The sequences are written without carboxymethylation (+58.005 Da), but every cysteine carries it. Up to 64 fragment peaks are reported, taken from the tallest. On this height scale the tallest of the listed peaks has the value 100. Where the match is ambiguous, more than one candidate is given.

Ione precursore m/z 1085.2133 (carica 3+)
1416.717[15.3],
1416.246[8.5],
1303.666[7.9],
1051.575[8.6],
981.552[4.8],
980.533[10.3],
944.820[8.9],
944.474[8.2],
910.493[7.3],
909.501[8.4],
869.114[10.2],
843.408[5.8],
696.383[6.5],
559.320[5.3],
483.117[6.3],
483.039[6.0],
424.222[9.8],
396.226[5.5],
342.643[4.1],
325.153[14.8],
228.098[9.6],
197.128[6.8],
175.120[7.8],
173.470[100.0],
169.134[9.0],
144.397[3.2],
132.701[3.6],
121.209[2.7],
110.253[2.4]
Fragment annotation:
b4+: 325.153
y10+: 980.533
b5+: 424.222
b3+: 228.098
y11+: 1051.575
y9+: 909.501
y1+: 175.120
y6+: 696.383
b16++: 843.408
a5+: 396.226
y5+: 559.320
Candidate peptides:
* (+27.99)-AGAPVPEPPKEEQQQALEQFAAAAAHSTPVR (40%)
Observed mass: 3252.618 Da

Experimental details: The sample derives from Homo sapiens. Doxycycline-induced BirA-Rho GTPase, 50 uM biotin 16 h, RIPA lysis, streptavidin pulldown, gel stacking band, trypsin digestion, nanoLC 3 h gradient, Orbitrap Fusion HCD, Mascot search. Experimental condition: material: immortalized podocytes, streptavidin pulldown; treatment: BioID bait Rac1; genotype: wild type. The peptides result from digestion with trypsin. The measurements were made on Orbitrap Fusion.